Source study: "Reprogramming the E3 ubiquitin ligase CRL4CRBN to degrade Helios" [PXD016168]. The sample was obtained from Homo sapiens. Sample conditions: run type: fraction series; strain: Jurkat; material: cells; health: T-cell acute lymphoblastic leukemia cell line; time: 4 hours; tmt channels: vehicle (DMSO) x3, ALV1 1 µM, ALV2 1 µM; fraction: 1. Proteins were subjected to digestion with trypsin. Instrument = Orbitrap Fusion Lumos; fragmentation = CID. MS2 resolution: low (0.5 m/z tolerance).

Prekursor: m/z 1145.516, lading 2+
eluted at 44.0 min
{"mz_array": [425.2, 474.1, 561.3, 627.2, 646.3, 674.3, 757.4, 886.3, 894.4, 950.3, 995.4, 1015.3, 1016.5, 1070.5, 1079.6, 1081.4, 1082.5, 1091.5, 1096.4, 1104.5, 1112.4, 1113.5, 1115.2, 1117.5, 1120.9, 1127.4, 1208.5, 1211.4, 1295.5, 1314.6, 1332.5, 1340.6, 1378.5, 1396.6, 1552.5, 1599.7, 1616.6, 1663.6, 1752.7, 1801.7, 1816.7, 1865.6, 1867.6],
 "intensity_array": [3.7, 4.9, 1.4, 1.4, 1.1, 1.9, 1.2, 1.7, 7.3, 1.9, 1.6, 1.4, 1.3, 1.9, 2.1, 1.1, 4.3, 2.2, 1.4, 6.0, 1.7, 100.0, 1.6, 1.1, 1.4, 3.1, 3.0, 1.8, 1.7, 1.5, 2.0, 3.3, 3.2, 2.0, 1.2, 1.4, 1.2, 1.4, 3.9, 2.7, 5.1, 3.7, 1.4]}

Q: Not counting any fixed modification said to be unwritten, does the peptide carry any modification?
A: Yes, this peptide has a TMT 6/10/11-plex tag on the N-terminus and oxidation on M5.

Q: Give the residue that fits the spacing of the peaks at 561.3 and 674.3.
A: Measured gap 113.0 versus residue mass 113.1: a match to leucine or isoleucine (L/I).

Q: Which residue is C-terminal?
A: It is arginine (R).

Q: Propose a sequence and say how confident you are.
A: [+229.1629]-EDSIM[+15.9949]EEESTPAVSDYSR [almost certain, 99%]

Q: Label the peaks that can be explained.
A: 894.4 [y_8] | 1816.7 [y_16] | 474.1 [b_2] | 1082.5 [y_10] | 1865.6 [b_15] | 425.2 [y_3] | 1340.6 [y_12] | 1378.5 [b_10-H2O] | 1208.5 [b_8] | 1396.6 [b_10] | 950.3 [b_6] | 674.3 [b_4] | 1295.5 [b_9] | 561.3 [b_3] | 627.2 [y_5]